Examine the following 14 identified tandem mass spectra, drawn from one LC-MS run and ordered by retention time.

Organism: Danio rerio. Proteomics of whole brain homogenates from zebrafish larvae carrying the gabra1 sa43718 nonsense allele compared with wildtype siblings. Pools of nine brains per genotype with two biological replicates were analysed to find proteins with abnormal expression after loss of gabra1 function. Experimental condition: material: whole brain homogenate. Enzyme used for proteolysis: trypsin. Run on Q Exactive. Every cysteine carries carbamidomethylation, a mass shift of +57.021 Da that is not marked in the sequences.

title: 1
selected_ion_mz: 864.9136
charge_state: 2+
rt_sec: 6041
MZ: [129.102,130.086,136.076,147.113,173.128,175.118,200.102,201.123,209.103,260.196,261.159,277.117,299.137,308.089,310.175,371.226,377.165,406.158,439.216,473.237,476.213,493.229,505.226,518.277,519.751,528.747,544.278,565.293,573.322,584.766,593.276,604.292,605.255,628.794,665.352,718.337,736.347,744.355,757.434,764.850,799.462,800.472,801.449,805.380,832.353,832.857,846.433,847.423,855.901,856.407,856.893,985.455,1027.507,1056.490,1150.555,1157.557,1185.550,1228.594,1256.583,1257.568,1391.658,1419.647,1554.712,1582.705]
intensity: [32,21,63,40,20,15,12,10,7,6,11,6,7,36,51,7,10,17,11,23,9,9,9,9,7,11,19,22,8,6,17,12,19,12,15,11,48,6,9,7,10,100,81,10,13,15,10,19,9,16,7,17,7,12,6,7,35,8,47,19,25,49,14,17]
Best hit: TVQQNREEAEAYYK (99%)
Formula: C74H113N21O27
Monoisotopic mass: 1727.8115 Da
Bond coverage: 7 of 13
Measured neutral mass: 1727.813 Da
What each peak is: 129.102 = y1-18; 130.086 = y1-17; 136.076 = imm(Y); 147.113 = y1; 173.128 = a2; 201.123 = b2; 310.175 = y2; 473.237 = y3; 493.229 = b8^2; 519.751 = b9-18^2; 528.747 = b9^2; 544.278 = y4; 584.766 = b10-17^2; 593.276 = b10^2; 628.794 = b11^2; 744.355 = y6; 764.850 = y12^2; 805.380 = y13-18^2; 855.901 = precursor-18^2; 856.407 = precursor-17^2; 985.455 = b8; 1056.490 = b9; 1157.557 = a10; 1185.550 = b10; 1228.594 = a11; 1256.583 = b11; 1419.647 = b12; 1554.712 = a13; 1582.705 = b13

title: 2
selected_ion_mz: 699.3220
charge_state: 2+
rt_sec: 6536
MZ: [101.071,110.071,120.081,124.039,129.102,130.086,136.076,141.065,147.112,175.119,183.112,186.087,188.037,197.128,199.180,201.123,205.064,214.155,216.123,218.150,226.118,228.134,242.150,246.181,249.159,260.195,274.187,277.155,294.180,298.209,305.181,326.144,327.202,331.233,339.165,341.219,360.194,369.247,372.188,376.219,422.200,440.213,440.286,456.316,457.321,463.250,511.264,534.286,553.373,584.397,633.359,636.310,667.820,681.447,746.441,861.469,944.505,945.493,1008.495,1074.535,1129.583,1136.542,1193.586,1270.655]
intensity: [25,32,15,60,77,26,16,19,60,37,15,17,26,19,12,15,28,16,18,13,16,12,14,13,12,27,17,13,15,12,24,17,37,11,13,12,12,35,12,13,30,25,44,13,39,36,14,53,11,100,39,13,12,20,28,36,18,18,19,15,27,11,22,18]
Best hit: GM[Oxidation]GGAM[Oxidation]DLVASAGTK (99%)
Formula: C55H96N16O22S2
Monoisotopic mass: 1396.6327 Da
Bond coverage: 11 of 14
Protein's organism: Danio rerio
Measured neutral mass: 1396.629 Da
What each peak is: 129.102 = y1-18; 130.086 = y1-17; 141.065 = b2-64; 147.112 = y1; 186.087 = internal GGA; 205.064 = b2; 305.181 = y3; 326.144 = b5-64; 376.219 = y4; 463.250 = y5; 534.286 = y6; 633.359 = y7; 746.441 = y8; 861.469 = y9; 944.505 = y10-64; 1008.495 = y10; 1129.583 = y13-64; 1136.542 = y12; 1193.586 = y13

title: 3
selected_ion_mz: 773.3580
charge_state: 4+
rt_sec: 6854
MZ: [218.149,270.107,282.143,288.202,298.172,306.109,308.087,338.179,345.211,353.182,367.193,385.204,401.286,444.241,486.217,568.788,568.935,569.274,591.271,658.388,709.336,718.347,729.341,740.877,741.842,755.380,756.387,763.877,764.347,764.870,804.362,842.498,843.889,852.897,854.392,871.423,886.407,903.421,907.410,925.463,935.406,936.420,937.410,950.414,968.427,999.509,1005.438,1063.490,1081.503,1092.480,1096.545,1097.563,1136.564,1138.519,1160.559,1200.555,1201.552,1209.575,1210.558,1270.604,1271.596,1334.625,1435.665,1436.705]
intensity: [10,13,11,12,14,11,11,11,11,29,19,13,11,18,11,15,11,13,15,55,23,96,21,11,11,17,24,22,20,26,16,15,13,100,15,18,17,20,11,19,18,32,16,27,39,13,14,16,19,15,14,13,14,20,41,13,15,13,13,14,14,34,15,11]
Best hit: SPPAPTGTDSGIGM[Oxidation]TPGDPSDHQTTLQGSHK (90%)
Formula: C127H200N38O50S
Monoisotopic mass: 3089.3996 Da
Bond coverage: 11 of 30
Protein's organism: Danio rerio
Measured neutral mass: 3089.403 Da
What each peak is: 270.107 = internal PGD; 282.143 = b3; 306.109 = internal GM[Oxidation]T; 353.182 = b4; 367.193 = internal PAPT; 444.241 = internal QTTL; 568.788 = y10^2; 568.935 = y16^3; 569.274 = y16^3 13C; 709.336 = y13-18^2; 718.347 = y13^2; 804.362 = y15^2; 843.889 = y16-18^2; 852.897 = y16^2; 903.421 = y17^2; 950.414 = b11-18; 968.427 = b11; 999.509 = y9; 1005.438 = y19^2; 1063.490 = b12-18; 1081.503 = b12; 1136.564 = y10; 1138.519 = b13; 1435.665 = y13

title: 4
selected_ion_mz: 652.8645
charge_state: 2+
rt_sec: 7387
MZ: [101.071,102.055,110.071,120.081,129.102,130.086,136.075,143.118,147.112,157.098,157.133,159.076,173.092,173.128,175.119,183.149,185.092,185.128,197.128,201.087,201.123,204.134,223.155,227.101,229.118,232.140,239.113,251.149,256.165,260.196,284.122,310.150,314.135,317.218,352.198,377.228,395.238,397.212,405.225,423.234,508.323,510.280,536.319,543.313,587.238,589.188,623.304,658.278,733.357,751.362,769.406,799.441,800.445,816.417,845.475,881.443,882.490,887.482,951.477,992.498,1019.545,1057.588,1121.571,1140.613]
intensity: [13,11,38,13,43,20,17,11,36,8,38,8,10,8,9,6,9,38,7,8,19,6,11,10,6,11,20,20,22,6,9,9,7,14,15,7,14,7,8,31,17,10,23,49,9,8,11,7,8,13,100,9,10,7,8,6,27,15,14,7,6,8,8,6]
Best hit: IATHLPEPEGLK (99%)
Formula: C59H97N15O18
Monoisotopic mass: 1303.7136 Da
Bond coverage: 8 of 11
Protein's organism: Danio rerio
Measured neutral mass: 1303.714 Da
What each peak is: 102.055 = imm(E); 110.071 = imm(H); 129.102 = y1-18; 130.086 = y1-17; 147.112 = y1; 157.133 = a2; 173.092 = internal AT; 185.128 = b2; 223.155 = internal HL-28; 227.101 = internal PE; 239.113 = internal TH; 251.149 = internal HL; 260.196 = y2; 284.122 = internal PEG; 310.150 = internal ATH; 317.218 = y3; 352.198 = internal THL; 395.238 = a4; 405.225 = b4-18; 423.234 = b4; 508.323 = a5; 510.280 = y9^2; 536.319 = b5; 543.313 = y5; 623.304 = internal PEPEGL; 769.406 = y7; 882.490 = y8; 1019.545 = y9

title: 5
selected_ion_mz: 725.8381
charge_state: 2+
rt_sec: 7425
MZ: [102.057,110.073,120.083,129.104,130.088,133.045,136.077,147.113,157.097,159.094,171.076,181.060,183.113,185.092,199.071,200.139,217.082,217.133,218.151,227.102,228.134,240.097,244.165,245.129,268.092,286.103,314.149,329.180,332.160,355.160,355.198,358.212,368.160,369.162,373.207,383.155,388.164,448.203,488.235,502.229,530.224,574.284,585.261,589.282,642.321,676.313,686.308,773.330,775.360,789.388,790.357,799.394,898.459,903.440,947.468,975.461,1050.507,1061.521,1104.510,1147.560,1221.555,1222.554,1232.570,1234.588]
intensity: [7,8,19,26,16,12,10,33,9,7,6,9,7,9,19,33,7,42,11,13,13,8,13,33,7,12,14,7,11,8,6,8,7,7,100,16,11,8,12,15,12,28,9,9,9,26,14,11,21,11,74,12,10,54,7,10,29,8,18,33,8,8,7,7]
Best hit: ESSPFINSTDPEK (99%)
Formula: C62H95N15O25
Monoisotopic mass: 1449.6624 Da
Bond coverage: 10 of 12
Protein's organism: Danio rerio
Measured neutral mass: 1449.662 Da
What each peak is: 120.083 = imm(F); 130.088 = y1-17; 147.113 = y1; 157.097 = internal SP-28; 185.092 = internal SP; 199.071 = b2-18; 200.139 = internal IN-28; 217.082 = b2; 217.133 = internal PF-28; 227.102 = internal PE; 228.134 = internal IN; 245.129 = internal PF; 286.103 = b3-18; 314.149 = internal SPF-18; 332.160 = internal SPF; 355.198 = y3-18; 358.212 = internal PFI; 373.207 = y3; 383.155 = b4-18; 488.235 = y4; 530.224 = b5-18; 574.284 = y10^2; 589.282 = y5; 676.313 = y6; 773.330 = y7-17; 775.360 = b7; 790.357 = y7; 903.440 = y8; 1050.507 = y9; 1147.560 = y10; 1234.588 = y11

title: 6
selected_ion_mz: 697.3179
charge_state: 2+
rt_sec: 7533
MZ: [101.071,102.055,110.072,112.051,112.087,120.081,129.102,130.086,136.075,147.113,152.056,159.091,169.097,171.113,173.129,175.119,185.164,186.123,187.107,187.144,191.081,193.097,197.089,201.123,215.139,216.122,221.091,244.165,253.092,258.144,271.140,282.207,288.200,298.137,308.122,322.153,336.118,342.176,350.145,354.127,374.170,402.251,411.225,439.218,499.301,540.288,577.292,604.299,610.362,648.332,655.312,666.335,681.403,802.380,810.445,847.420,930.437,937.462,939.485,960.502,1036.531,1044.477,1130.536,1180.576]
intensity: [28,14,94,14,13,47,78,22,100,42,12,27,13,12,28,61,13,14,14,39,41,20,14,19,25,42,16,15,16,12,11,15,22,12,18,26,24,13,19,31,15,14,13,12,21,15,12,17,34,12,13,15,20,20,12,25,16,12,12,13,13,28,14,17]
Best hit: YWNQFDEHVR (99%)
Formula: C64H84N18O18
Monoisotopic mass: 1392.6211 Da
Bond coverage: 6 of 9
Protein's organism: Danio rerio
Measured neutral mass: 1392.621 Da
What each peak is: 101.071 = imm(Q); 102.055 = imm(E); 110.072 = imm(H); 112.087 = imm(R-17); 120.081 = imm(F); 136.075 = imm(Y); 159.091 = imm(W); 175.119 = y1; 322.153 = a2; 350.145 = b2; 540.288 = y4; 655.312 = y5; 802.380 = y6; 930.437 = y7; 1044.477 = y8

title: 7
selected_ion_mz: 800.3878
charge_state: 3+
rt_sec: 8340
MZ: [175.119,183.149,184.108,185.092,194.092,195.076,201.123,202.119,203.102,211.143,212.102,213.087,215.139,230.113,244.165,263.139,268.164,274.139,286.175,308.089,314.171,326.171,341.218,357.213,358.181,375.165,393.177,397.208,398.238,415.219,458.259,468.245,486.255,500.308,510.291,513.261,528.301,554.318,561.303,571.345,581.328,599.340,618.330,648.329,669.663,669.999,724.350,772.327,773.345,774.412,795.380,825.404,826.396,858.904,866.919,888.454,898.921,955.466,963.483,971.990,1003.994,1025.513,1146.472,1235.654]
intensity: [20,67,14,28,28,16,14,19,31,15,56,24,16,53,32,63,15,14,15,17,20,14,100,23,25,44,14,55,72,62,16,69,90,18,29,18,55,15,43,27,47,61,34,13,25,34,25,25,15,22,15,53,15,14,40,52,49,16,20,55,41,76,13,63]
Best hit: QTYPIM[Oxidation]GENNPLHNNVYGPPK (99%)
Formula: C106H159N29O33S
Monoisotopic mass: 2398.1376 Da
Bond coverage: 13 of 20
Protein's organism: Danio rerio
Measured neutral mass: 2398.142 Da
What each peak is: 183.149 = internal PI-28; 202.119 = a2; 211.143 = internal PI; 212.102 = b2-18; 213.087 = b2-17; 230.113 = b2; 244.165 = y2; 263.139 = internal VY; 341.218 = y3; 358.181 = internal PIM[Oxidation]; 375.165 = b3-18; 393.177 = b3; 398.238 = y4; 513.261 = y9^2; 561.303 = y5; 618.330 = y11^2; 669.663 = y18^3; 669.999 = y18^3 13C; 774.412 = y7; 825.404 = y15^2; 866.919 = y16-64^2; 888.454 = y8; 898.921 = y16^2; 955.466 = y17^2; 971.990 = y18-64^2; 1003.994 = y18^2; 1025.513 = y9; 1235.654 = y11

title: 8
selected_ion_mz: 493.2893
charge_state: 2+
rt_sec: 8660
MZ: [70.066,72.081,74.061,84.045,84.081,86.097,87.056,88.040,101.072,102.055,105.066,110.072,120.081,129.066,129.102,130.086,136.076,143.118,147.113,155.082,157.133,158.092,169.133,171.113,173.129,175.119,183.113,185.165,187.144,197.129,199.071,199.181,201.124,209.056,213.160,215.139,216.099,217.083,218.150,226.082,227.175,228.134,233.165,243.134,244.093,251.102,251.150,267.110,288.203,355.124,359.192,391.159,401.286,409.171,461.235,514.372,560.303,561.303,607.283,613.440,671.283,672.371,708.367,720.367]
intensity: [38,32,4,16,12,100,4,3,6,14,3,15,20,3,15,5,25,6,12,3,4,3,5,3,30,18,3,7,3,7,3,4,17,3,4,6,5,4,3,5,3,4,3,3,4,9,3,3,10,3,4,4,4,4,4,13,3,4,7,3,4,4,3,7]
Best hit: ENEVLLLR (99%)
Formula: C43H76N12O14
Monoisotopic mass: 984.5604 Da
Bond coverage: 6 of 7
Protein's organism: Danio rerio
Measured neutral mass: 984.564 Da
What each peak is: 72.081 = imm(V); 84.045 = imm(E-18); 86.097 = imm(L/I); 87.056 = imm(N); 102.055 = a1; 158.092 = y1-17; 175.119 = y1; 216.099 = a2; 226.082 = b2-18; 244.093 = b2; 288.203 = y2; 355.124 = b3-18; 401.286 = y3; 514.372 = y4; 613.440 = y5

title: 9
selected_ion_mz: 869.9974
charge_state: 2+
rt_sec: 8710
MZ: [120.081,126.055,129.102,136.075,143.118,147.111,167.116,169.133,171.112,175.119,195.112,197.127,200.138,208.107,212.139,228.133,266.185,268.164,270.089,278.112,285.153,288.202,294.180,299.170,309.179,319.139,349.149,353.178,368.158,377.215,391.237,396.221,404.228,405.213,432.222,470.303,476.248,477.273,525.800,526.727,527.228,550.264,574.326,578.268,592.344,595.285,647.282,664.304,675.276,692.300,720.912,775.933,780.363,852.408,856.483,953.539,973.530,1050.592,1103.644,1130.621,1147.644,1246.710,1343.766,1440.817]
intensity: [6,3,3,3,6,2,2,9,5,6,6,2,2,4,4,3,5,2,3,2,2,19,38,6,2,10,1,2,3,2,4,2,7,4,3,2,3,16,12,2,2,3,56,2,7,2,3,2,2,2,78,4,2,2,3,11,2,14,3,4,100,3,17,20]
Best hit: AVQPPVPPPPTSTPVVR (99%)
Formula: C80H131N21O22
Monoisotopic mass: 1737.9778 Da
Bond coverage: 10 of 16
Protein's organism: Danio rerio
Measured neutral mass: 1737.980 Da
What each peak is: 143.118 = a2; 167.116 = internal PP-28; 169.133 = internal PV-28; 171.112 = b2; 175.119 = y1; 195.112 = internal PP; 197.127 = internal PV; 200.138 = internal VQ-28; 228.133 = internal VQ; 294.180 = internal PPV; 299.170 = b3; 396.221 = b4; 470.303 = y4; 476.248 = b5-17; 477.273 = y9^2; 525.800 = y10^2; 574.326 = y11^2; 592.344 = b6; 720.912 = y14^2; 775.933 = y15-18^2; 856.483 = y8; 953.539 = y9; 1050.592 = y10; 1130.621 = y11-17; 1147.644 = y11; 1246.710 = y12; 1343.766 = y13; 1440.817 = y14

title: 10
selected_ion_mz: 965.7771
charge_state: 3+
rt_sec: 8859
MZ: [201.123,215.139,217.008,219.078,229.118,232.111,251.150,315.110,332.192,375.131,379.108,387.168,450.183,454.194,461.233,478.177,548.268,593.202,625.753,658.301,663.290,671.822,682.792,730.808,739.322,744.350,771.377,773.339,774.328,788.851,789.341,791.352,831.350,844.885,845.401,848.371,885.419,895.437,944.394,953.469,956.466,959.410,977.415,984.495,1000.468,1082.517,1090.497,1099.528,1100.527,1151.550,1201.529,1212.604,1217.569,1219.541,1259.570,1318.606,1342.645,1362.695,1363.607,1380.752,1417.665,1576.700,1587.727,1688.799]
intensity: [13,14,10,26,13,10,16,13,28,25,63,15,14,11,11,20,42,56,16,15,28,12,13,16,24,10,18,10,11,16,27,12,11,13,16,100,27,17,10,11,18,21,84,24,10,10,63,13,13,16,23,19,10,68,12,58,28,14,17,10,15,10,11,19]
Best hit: M[Oxidation]ACVDPSTKDELNVVEIEGQDSEGQK at M+1 (90%)
Formula: C117H192N32O49S2
Monoisotopic mass: 2893.2957 Da
Bond coverage: 16 of 25
Measured neutral mass: 2894.309 Da (M+1 peak)
What each peak is: 201.123 = internal VE-28; 219.078 = b2; 229.118 = internal VE; 315.110 = b3-64; 332.192 = y3; 375.131 = internal CVD; 379.108 = b3; 387.168 = y7-18^2; 450.183 = a4; 461.233 = y4; 478.177 = b4; 548.268 = y5; 593.202 = b5; 625.753 = b11^2; 658.301 = internal PSTKDE; 663.290 = y6; 730.808 = b13-17^2; 739.322 = b13^2; 773.339 = y7-18; 774.328 = y7-17; 788.851 = b14^2; 791.352 = y7; 831.350 = y8-17; 848.371 = y8; 959.410 = y9-18; 977.415 = y9; 1000.468 = y18-17^2; 1090.497 = y10; 1151.550 = y21^2; 1201.529 = y11-18; 1219.541 = y11; 1318.606 = y12; 1417.665 = y13; 1576.700 = b14

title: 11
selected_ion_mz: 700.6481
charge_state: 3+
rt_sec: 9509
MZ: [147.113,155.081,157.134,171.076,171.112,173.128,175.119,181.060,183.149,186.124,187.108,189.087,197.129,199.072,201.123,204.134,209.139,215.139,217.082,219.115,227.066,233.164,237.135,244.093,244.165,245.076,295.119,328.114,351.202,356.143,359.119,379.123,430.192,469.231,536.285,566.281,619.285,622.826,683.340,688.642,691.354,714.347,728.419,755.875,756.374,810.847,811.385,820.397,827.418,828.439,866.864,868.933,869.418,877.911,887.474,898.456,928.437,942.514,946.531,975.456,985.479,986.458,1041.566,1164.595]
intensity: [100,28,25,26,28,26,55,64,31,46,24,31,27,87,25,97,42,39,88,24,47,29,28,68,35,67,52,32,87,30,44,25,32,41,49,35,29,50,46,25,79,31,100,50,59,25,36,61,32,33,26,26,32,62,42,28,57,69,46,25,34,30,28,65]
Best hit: EDTDEEHLREYFGQFGK (99%)
Formula: C92H130N24O33
Monoisotopic mass: 2098.9232 Da
Bond coverage: 12 of 16
Protein's organism: Danio rerio
Measured neutral mass: 2098.922 Da
What each peak is: 147.113 = y1; 186.124 = y2-18; 187.108 = y2-17; 204.134 = y2; 217.082 = a2; 227.066 = b2-18; 245.076 = b2; 328.114 = b3-18; 351.202 = y3; 536.285 = y5; 566.281 = y9^2; 622.826 = y10^2; 691.354 = y11^2; 755.875 = y12^2; 756.374 = y12^2 13C; 811.385 = y13-18^2; 820.397 = y13^2; 866.864 = b14-17^2; 877.911 = y14^2; 928.437 = y15^2; 975.456 = y8

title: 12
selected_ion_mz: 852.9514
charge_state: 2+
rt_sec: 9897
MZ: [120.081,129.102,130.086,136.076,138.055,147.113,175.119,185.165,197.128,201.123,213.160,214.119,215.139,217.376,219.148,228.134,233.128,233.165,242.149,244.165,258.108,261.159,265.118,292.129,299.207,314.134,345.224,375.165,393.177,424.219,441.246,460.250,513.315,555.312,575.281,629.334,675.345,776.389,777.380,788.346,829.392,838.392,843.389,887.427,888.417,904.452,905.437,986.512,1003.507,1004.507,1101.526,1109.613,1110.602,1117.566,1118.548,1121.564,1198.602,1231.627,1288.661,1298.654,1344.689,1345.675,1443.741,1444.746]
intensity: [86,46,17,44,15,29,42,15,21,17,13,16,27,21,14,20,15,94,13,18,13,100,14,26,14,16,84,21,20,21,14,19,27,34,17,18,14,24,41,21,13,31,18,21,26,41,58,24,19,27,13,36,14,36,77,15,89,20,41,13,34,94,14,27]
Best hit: LFVGGLNVQTTDDGLR (99%)
Formula: C74H121N21O25
Monoisotopic mass: 1703.8842 Da
Bond coverage: 12 of 15
Protein's organism: Danio rerio
Measured neutral mass: 1703.888 Da
What each peak is: 120.081 = imm(F); 175.119 = y1; 214.119 = internal NV; 228.134 = internal LN; 233.165 = a2; 261.159 = b2; 345.224 = y3; 460.250 = y4; 575.281 = y5; 777.380 = y7; 887.427 = y8-18; 888.417 = y8-17; 905.437 = y8; 1004.507 = y9; 1101.526 = y10-17; 1118.548 = y10; 1231.627 = y11; 1288.661 = y12; 1345.675 = y13; 1444.746 = y14

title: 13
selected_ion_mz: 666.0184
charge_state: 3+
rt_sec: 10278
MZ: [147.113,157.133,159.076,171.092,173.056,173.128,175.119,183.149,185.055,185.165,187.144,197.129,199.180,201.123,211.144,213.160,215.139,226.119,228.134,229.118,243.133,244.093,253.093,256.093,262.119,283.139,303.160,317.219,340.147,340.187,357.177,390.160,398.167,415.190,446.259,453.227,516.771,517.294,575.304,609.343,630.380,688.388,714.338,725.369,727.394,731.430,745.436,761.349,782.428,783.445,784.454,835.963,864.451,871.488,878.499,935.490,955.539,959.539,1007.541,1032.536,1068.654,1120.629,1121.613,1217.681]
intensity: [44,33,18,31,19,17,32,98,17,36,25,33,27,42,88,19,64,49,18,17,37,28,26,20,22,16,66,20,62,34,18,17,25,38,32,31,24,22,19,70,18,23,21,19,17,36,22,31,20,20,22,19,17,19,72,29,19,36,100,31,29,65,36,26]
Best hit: M[Oxidation]KQVEELYGTLLELGEK (90%)
Formula: C88H146N20O30S
Monoisotopic mass: 1995.0234 Da
Bond coverage: 6 of 16
Protein's organism: Danio rerio
Measured neutral mass: 1995.033 Da
What each peak is: 147.113 = y1; 243.133 = b4-18^2; 446.259 = y4; 575.304 = y5; 609.343 = y11-18^2; 688.388 = y6; 761.349 = b6; 959.539 = y9; 1217.681 = y11-18
Apparently also in the isolation window: IPLEFTLAEGLK, 2+, precursor 665.89. Ions: 211.144 = b2; 317.219 = y3; 517.294 = y5; 630.380 = y6; 731.430 = y7; 878.499 = y8; 1007.541 = y9; 1120.629 = y10

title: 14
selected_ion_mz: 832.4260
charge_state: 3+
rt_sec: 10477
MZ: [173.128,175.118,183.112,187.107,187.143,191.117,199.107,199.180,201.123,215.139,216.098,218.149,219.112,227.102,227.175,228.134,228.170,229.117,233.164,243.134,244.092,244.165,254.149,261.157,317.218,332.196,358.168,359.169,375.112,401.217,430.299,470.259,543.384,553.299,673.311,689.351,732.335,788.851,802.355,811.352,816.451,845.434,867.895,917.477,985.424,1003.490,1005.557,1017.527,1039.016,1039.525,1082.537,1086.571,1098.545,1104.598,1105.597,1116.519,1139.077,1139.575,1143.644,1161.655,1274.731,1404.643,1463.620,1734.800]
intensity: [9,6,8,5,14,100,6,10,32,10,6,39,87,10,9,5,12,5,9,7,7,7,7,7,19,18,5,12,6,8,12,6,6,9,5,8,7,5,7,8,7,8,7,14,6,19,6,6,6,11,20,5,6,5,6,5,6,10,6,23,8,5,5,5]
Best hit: AFLSAGDSDGDGKIGVDEFALLVKA (99%)
Formula: C111H175N27O38
Monoisotopic mass: 2494.2591 Da
Bond coverage: 14 of 24
Protein's organism: Danio rerio
Measured neutral mass: 2494.256 Da
What each peak is: 191.117 = a2; 199.180 = internal LL-28; 201.123 = y2-17; 216.098 = internal SAG; 218.149 = y2; 219.112 = b2; 227.175 = internal LL; 228.170 = internal VK; 233.164 = internal FL-28; 244.092 = internal AGD; 261.157 = internal FL; 317.218 = y3; 332.196 = b3; 375.112 = internal GDSD; 401.217 = b4-18; 430.299 = y4; 543.384 = y5; 816.451 = y16^2; 867.895 = b18^2; 917.477 = y18^2; 1003.490 = y20^2; 1005.557 = y9; 1039.016 = y21^2; 1039.525 = y21^2 13C; 1082.537 = y22^2; 1139.077 = y23^2; 1139.575 = b23^2; 1143.644 = y11-18; 1161.655 = y11; 1274.731 = y12; 1734.800 = b18